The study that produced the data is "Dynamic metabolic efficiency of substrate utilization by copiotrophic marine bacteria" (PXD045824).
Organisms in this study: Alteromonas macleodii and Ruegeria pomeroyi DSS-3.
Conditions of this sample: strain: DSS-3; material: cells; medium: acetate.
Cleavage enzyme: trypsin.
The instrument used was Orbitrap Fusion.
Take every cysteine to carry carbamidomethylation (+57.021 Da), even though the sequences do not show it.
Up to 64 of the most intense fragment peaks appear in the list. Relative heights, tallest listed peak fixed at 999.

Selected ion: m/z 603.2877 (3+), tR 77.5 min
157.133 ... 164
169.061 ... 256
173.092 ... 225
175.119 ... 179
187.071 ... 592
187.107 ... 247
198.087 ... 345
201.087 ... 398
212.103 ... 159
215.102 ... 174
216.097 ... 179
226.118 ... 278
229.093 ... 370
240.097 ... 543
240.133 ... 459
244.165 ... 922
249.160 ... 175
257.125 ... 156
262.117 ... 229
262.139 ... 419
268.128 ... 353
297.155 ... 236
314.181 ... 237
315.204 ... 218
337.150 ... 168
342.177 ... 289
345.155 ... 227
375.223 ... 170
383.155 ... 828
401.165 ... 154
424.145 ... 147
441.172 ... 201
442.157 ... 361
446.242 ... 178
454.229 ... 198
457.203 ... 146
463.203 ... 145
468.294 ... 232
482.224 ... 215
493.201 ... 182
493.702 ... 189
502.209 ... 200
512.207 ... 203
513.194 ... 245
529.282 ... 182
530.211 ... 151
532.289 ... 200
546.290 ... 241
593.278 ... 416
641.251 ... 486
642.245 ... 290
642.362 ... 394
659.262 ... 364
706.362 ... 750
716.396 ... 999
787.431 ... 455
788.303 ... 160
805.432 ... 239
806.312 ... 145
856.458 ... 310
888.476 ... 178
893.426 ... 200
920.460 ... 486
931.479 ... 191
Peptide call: QQSDAEFNTALGGNIDK, probability 99%
Mods: none; Monoisotopic mass: 1806.8384 Da; Mass error: +1.6 ppm; Share of listed intensity explained: 32%; Backbone bonds with an ion: 9 of 16; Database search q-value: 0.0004; Source protein: fructose-bisphosphate aldolase (fda, Q5LS70)
Peaks accounted for: 229.093 is internal GGN | 240.097 is b2-NH3 | 257.125 is b2 | 262.139 is y2 | 342.177 is internal LGGN | 375.223 is y3 | 441.172 is b4-H2O | 442.157 is b4-NH3 | 512.207 is b5-H2O | 513.194 is b5-NH3 | 530.211 is b5 | 546.290 is y5 | 641.251 is b6-H2O | 642.245 is b6-NH3 | 659.262 is b6 | 716.396 is y7 | 787.431 is y8 | 888.476 is y9